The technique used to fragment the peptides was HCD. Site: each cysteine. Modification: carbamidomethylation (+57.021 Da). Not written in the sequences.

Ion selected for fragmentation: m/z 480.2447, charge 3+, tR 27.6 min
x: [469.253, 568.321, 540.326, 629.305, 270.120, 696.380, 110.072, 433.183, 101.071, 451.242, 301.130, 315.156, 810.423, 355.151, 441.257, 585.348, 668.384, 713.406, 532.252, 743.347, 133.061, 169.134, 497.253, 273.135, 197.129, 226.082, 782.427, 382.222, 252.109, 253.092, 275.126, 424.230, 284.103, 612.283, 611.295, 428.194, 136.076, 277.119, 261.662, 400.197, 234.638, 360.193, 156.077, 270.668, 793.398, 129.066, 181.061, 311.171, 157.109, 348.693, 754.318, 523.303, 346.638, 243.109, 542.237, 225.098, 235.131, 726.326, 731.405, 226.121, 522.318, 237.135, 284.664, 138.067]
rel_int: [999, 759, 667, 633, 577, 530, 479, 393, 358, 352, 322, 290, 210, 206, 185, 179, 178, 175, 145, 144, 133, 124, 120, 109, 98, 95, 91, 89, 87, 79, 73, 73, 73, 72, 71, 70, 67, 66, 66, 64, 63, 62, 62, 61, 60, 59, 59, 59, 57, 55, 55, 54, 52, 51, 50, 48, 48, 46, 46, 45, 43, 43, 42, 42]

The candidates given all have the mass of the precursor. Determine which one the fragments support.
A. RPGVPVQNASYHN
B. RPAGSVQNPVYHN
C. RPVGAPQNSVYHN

Option B. b and y ions that find a matching peak: 3 for A, 15 for B and 4 for C.

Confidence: 0.99
Ion assignments: 101.071 is Imm-Q; 110.072 is Imm-H; 129.066 is internal AG; 133.061 is y(1)+; 136.076 is Imm-Y; 169.134 is internal PV-CO; 197.129 is internal PV; 226.121 is internal PAG; 235.131 is b(5)++; 237.135 is b(2)-NH3+; 243.109 is internal QN; 252.109 is y(2)-H2O+; 253.092 is y(2)-NH3+; 270.120 is y(2)+; 273.135 is internal YH-CO; 284.664 is b(6)++; 301.130 is internal YH; 311.171 is internal NPV; 315.156 is y(5)++; 348.693 is b(7)++; 360.193 is internal PVY; 382.222 is b(4)+; 400.197 is internal VYH; 433.183 is y(3)+; 441.257 is a(5)+; 451.242 is b(5)-H2O+; 469.253 is b(5)+; 497.253 is internal PVYH; 532.252 is y(4)+; 540.326 is a(6)+; 568.321 is b(6)+; 612.283 is y(5)-NH3+; 629.305 is y(5)+; 668.384 is a(7)+; 696.380 is b(7)+; 726.326 is y(6)-NH3+; 743.347 is y(6)+; 782.427 is a(8)+; 793.398 is b(8)-NH3+; 810.423 is b(8)+